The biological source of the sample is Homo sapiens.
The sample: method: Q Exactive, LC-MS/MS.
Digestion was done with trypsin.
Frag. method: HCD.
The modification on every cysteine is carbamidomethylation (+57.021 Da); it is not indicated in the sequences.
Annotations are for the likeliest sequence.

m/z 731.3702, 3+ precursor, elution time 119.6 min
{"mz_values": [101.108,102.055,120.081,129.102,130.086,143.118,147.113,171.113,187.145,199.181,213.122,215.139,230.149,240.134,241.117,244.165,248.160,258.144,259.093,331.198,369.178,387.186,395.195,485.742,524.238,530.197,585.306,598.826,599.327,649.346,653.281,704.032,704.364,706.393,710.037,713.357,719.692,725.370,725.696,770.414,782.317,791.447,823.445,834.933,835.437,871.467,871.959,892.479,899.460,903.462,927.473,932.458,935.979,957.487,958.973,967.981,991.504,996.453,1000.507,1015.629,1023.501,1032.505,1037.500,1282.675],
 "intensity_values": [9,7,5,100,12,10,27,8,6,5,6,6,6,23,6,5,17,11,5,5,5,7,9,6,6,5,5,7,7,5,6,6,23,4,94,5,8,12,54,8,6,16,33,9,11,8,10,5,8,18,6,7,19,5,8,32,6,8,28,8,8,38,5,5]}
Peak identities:
101.108	a1
102.055	imm E
129.102	y1-H2O
130.086	y1-NH3
143.118	int. AV-CO
147.113	y1
171.113	int. AV
187.145	int. IT-CO
215.139	int. IT
230.149	a2
240.134	b2-H2O
241.117	b2-NH3
248.160	y2
258.144	b2
259.093	int. EE
331.198	y3-CH4SO
369.178	b3-H2O
387.186	b3
395.195	y3
485.742	b8++
524.238	y4
598.826	b10++
599.327	b10++ 13C
649.346	b11++
653.281	y5
710.037	precursor-CH4SO+++
725.370	precursor-H2O+++
725.696	precursor-NH3+++
770.414	b13++
782.317	y6
791.447	y14-CH4SO++
823.445	y14++
834.933	b14++
835.437	b14++ 13C
899.460	b15++
903.462	y15++
932.458	y8-CH4SO
935.979	y16-CH4SO++
958.973	y16-H2O++
967.981	y16++
996.453	y8
1000.507	y17-CH4SO++
1023.501	b17++
1032.505	y17++
Putative peptide: KEECPAVRLITLEEEM(ox)TK
How sure: confident
Elemental formula: C92H158N24O33S2
Calculated mass: 2191.0865 Da
Precursor error: +1.1 ppm
Source protein: Protein disulfide-isomerase (P4HB, P07237)
Precursor neutral mass: 2191.089 Da